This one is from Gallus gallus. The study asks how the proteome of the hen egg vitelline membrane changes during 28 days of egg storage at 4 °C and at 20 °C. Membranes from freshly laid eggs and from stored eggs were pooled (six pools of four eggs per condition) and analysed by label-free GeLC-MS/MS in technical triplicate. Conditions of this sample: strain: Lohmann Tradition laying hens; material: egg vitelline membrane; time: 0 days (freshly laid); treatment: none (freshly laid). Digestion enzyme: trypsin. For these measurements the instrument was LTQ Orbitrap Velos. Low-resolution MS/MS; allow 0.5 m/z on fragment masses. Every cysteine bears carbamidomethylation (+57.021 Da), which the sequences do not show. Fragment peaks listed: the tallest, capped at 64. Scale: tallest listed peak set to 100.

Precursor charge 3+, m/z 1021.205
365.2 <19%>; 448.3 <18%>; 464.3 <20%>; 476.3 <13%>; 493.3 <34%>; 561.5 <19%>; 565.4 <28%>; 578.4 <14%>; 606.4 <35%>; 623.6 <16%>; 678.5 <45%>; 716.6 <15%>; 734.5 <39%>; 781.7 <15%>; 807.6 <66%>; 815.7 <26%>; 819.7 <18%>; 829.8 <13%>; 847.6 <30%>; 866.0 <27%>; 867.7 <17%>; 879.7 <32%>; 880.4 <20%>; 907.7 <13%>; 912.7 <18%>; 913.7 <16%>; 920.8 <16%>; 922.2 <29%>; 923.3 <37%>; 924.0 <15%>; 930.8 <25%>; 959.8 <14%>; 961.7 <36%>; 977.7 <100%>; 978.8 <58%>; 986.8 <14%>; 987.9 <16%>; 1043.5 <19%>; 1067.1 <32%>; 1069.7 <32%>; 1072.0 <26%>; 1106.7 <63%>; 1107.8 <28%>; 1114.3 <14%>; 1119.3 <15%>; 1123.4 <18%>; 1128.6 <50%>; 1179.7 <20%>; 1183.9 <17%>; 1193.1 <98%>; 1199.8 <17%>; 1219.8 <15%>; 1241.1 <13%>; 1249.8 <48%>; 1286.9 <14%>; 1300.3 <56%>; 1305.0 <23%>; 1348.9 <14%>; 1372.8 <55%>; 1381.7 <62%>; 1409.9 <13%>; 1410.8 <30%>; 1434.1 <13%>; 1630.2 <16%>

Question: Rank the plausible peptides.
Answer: DVTDTTALITWSKPLAEIEGIELTYGPK (confidence 0.99)

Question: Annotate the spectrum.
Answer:
464.3,y4
565.4,y5
678.5,y6
807.6,y7
815.7,y15²⁺
879.7,y16²⁺
912.7,b9-H2O
922.2,b17²⁺
923.3,y17²⁺
977.7,y9
1043.5,b19²⁺
1072.0,b20²⁺
1106.7,y10
1107.8,y10+i
1114.3,y20-H2O²⁺
1119.3,b21-H2O²⁺
1123.4,y20²⁺
1128.6,b21²⁺
1179.7,y21²⁺
1183.9,b22-H2O²⁺
1193.1,b22²⁺
1219.8,y11
1348.9,y12
1409.9,b26²⁺

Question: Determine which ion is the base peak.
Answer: You are looking at y9 at m/z 977.7, which corresponds to the last 9 residues (GIELTYGPK), charge 1+.